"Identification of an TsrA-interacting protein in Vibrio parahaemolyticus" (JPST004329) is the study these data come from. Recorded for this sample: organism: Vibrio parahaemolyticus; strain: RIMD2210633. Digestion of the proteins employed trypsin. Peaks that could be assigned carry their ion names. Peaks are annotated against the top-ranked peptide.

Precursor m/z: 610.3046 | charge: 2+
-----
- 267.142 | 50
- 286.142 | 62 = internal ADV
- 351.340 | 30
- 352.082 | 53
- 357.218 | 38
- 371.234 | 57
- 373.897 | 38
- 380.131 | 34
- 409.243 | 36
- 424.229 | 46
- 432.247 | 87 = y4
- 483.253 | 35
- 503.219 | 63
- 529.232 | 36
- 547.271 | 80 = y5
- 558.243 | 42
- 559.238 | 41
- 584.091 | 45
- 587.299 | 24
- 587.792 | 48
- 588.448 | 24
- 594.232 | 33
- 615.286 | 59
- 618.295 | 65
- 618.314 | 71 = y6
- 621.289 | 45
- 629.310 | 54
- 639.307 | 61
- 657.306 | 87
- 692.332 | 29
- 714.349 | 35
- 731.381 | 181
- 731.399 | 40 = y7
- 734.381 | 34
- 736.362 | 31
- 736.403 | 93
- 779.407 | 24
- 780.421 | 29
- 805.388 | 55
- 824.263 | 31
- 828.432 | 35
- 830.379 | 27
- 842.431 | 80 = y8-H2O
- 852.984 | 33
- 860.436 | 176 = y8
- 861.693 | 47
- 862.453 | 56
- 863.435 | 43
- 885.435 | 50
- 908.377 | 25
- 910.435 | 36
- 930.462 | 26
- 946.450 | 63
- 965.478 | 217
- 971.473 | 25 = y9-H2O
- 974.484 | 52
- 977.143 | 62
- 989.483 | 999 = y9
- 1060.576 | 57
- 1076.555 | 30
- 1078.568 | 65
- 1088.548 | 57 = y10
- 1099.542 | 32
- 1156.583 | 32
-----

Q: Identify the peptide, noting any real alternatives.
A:
* MVEELADVADK [secure]